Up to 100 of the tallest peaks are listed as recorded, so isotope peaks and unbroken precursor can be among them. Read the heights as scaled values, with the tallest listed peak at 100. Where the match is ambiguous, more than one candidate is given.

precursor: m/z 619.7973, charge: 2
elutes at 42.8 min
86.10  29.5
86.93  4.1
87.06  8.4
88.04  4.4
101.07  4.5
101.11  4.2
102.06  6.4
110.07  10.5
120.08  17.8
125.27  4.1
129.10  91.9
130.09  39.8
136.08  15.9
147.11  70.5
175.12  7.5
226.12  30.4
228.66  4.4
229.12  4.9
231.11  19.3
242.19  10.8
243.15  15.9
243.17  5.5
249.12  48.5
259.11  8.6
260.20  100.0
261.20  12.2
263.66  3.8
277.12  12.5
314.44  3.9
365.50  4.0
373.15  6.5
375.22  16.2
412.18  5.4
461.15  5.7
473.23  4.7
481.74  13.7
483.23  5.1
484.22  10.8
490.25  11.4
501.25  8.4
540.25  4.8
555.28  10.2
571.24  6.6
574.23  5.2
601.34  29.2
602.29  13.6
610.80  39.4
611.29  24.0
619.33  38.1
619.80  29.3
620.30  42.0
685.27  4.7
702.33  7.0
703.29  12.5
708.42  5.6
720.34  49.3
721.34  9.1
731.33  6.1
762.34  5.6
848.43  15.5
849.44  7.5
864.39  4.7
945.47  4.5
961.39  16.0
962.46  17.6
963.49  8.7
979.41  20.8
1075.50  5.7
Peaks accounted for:
- imm(L/I), 86.10
- imm(N), 87.06
- imm(D), 88.04
- imm(K), 101.11
- a(1), 102.06
- imm(F), 120.08
- y(1)-18, 129.10
- y(1)-17, 130.09
- y(1), 147.11
- int. DL, 229.12
- y(2)-18, 242.19
- int. NK, 243.15
- y(2)-17, 243.17
- a(2), 249.12
- b(2)-18, 259.11
- y(2), 260.20
- y(2) iso1, 261.20
- b(2), 277.12
- b(3)-18, 373.15
- y(3), 375.22
- int. TEDD, 461.15
- y(4)-17, 473.23
- y(8)(2+), 481.74
- y(4), 490.25
- b(4)-18, 501.25
- y(9)(2+), 555.28
- b(5)-18, 602.29
- precursor-18(2+), 610.80
- precursor-18(2+) iso1, 611.29
- precursor(2+), 619.80
- precursor(2+) iso1, 620.30
- y(6)-18, 702.33
- y(6), 720.34
- y(6) iso1, 721.34
- b(6)-18, 731.33
- y(7), 848.43
- y(7) iso1, 849.44
- b(7), 864.39
- y(8)-17, 945.47
- b(8)-18, 961.39
- y(8), 962.46
- b(8), 979.41
Potential peptides:
1) EFNKTEDDLK, 0.99
Mods: none; Molecular formula: C53H83N13O21; Calculated mass: 1237.5826 Da; Share of listed intensity explained: 77%

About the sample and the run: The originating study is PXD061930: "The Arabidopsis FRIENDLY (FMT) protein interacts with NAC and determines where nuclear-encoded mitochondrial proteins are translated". organism=Arabidopsis thaliana. The sample: material: seedlings; time: 8 days growth, 6 h biotin labelling; medium: liquid medium; extract: streptavidin-purified biotinylated proteins, on-bead trypsin digest. Digestion enzyme: trypsin. The data come from Q Exactive Plus.